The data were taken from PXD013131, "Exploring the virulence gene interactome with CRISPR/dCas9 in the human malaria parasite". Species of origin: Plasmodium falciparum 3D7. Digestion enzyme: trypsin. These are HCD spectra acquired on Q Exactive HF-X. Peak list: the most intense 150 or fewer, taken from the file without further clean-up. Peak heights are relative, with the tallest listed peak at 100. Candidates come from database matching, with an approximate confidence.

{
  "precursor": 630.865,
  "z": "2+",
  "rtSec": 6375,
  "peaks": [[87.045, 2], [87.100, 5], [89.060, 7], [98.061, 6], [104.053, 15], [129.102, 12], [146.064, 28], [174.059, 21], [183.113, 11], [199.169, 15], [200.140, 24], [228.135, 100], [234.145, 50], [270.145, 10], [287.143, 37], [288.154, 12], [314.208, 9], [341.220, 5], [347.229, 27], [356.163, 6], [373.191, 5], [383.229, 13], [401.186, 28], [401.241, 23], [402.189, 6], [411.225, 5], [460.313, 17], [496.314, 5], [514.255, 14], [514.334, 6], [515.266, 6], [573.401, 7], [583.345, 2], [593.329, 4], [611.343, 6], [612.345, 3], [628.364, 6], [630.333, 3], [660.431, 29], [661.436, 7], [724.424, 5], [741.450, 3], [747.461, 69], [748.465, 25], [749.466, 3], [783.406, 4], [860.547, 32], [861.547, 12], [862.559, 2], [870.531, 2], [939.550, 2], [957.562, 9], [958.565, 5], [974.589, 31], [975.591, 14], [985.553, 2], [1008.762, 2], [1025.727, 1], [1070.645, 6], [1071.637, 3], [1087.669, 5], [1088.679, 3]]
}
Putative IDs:
  (ac)-MLNLSSLLISK (near certain)
Calculated monoisotopic mass: 1259.7159 Da
Explained intensity: 82%
Protein match: Uncharacterized protein (PF3D7_0921900, Q8I2T4)
Organism: Plasmodium falciparum
Order taken from the database: S10-K11
Fragment assignments:
- 234.145: y2
- 347.229: y3
- 460.313: y4
- 573.401: y5
- 660.431: y6
- 747.461: y7
- 860.547: y8
- 974.589: y9
- 1087.669: y10
- 174.059: b1
- 287.143: b2
- 401.186: b3
- 129.102: y1-18
- 957.562: y9-17
- 1070.645: y10-17
- 783.406: b7-18
- 146.064: a1
- 373.191: a3
- 200.140: int LN-28
- 228.135: int LN
- 270.145: int LSS-18
- 288.154: int LSS
- 314.208: int SLL
- 341.220: int LNL
- 401.241: int LSSL
- 104.053: M immonium
- 402.189: b3 13C
- 661.436: y6 13C
- 748.465: y7 13C
- 749.466: y7 13C2
- 861.547: y8 13C
- 958.565: y9-17 13C
- 975.591: y9 13C
- 1088.679: y10 13C